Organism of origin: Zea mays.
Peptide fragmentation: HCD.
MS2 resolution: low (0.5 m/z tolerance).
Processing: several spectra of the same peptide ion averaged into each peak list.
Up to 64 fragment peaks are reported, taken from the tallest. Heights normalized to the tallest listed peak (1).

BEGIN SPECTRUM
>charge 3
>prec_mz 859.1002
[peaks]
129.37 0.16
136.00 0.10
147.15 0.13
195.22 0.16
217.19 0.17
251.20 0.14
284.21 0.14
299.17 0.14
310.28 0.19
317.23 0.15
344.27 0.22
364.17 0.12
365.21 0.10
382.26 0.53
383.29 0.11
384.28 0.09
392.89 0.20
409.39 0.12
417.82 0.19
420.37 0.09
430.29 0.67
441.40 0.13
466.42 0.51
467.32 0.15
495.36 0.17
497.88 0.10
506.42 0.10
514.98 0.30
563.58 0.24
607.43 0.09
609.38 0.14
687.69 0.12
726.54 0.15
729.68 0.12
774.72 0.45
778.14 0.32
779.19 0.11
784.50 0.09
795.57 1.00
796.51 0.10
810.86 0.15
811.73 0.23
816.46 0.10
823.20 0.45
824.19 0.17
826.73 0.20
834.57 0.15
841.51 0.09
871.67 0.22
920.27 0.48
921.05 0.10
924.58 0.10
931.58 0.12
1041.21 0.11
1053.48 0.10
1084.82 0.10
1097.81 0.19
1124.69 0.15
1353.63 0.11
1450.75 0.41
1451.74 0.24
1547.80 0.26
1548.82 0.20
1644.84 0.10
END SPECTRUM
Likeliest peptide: MLHLNKPPPPPGTAAEQEEEVYK, 0.99
Molecular formula: C115H179N29O36S | Calculated monoisotopic mass: 2574.2788 Da | Order taken from the database: M1-L2, G12-A15, Q17-E20
Peak annotations:
m/z 147.15: y1 +K
m/z 310.28: y2 +Y
m/z 409.39: y3 +V
m/z 924.58: y7
m/z 1053.48: y8 +E
m/z 1353.63: y12
m/z 1450.75: y13 +P
m/z 1547.80: y14 +P
m/z 774.72: y14 2+
m/z 1644.84: y15 +P
m/z 823.20: y15 2+
m/z 871.67: y16 2+ +P
m/z 920.27: y17 2+ +P
m/z 1041.21: y19 2+ +NK
m/z 1097.81: y20 2+ +L
m/z 778.14: y21 3+ +H
m/z 382.26: b3 +MLH
m/z 495.36: b4 +L
m/z 609.38: b5 +N
m/z 834.57: b7 +KP
m/z 417.82: b7 2+
m/z 931.58: b8 +P
m/z 466.42: b8 2+
m/z 514.98: b9 2+ +P
m/z 563.58: b10 2+ +P
m/z 826.73: b16 2+
m/z 364.17: b3-H2O
m/z 816.46: b7-H2O
m/z 217.19: a2
m/z 1124.69: y9 or b21-H2O 2+
m/z 136.00: Y immonium
m/z 383.29: b3 M+1
m/z 1451.74: y13 M+1
m/z 1548.82: y14 M+1